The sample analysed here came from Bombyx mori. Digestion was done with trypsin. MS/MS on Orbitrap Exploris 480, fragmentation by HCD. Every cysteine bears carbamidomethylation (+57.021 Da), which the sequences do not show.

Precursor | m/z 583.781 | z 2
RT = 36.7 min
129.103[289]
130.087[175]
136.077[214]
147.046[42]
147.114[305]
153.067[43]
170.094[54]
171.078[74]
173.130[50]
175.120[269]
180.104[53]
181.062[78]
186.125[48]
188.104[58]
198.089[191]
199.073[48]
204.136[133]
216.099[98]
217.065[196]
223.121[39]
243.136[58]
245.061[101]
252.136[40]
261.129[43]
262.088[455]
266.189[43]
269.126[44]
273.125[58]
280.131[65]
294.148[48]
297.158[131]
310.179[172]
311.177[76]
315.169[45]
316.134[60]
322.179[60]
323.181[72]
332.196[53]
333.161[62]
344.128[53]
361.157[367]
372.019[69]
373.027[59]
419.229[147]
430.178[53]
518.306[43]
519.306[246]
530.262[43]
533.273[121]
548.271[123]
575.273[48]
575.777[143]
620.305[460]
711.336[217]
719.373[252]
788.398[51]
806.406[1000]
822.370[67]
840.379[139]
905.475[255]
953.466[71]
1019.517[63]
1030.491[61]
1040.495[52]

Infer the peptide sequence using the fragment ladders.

The 2+ precursor ion, m/z 583.781, has neutral mass 1165.547 Da.

The y series is read from the C-terminus and starts from water plus a proton (19.018):
y1 175.120: +156.102 = R
y(n) 533.273: +358.153 = unidentified residues
y(n) 620.305: +87.032 = S
y(n) 719.373: +99.068 = V
y(n) 806.406: +87.033 = S
y(n) 905.475: +99.069 = V
y(n) 1019.517: +114.042 = N
Delta mass, final y ion to intact peptide (MH+): 147.04 = M(+15.99)

b series, read from the N-terminus, starting from a proton (1.007):
b2 262.088: +261.081 = a gap that could be C(+57.02) + T, or M(+15.99) + N
b3 361.157: +99.069 = V

That gives M[Oxidation]NVSVS{358.153}R; these steps do not settle the rest.

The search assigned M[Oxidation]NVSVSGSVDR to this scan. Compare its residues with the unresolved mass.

GSVD weighs 358.149, for the gap of 358.153.
The whole peptide comes to 1165.540 Da, against 1165.547 measured.

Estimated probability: 99%
Peak assignments:
y1	175.120
y5	533.273
y6	620.305
y7	719.373
y8	806.406
y9	905.475
y10	1019.517
b2	262.088
b3	361.157
y2-NH3	273.125
y8-H2O	788.398
b2-CH4SO	198.089
b2-NH3	245.061
b3-CH4SO	297.158
b3-NH3	344.128
b4-H2O	430.178
a3	333.161
precursor-NH3^2	575.273